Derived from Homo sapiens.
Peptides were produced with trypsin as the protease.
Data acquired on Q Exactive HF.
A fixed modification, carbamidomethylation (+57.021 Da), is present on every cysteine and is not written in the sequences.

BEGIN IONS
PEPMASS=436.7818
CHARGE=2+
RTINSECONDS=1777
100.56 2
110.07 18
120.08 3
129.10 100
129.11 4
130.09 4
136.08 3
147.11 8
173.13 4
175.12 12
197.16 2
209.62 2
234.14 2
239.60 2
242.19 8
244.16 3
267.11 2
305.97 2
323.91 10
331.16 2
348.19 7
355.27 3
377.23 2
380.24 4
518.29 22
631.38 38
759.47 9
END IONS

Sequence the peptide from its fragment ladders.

The precursor at m/z 436.7818, charge 2+, has a neutral mass of 871.549 Da.

y ions read from the C-terminal end; the starting point is water plus a proton (19.018):
y1 147.11: +128.09 = K
y2 234.14: +87.03 = S
y3 348.19: +114.05 = N
y5 518.29: +170.10 = a mass that would fit A + V, or G + L/I
y6 631.38: +113.09 = L/I
y7 759.47: +128.09 = K
Taking the last y ion from MH+ leaves 113.09 = L/I

b series, N-terminal end first, starting from the mass of a proton (1.007):
b2 242.19: +241.18 = a mass that would fit K + L/I
b3 355.27: +113.08 = L/I

Putting the steps together: LKL(170.10 Da)NSK. This is not a full sequence. L = Leu or Ile.

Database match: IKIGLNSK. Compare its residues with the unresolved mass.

The gap of 170.10 is GL, calculated 170.106.
The whole peptide comes to 871.549 Da, against 871.549 measured.

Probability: 99%
Peak labels: {"129.10": "y1-18", "631.38": "y6", "518.29": "y5", "759.47": "y7", "242.19": "b2", "147.11": "y1", "348.19": "y3", "380.24": "y7^2", "130.09": "y1-17", "355.27": "b3", "331.16": "y3-17", "234.14": "y2"}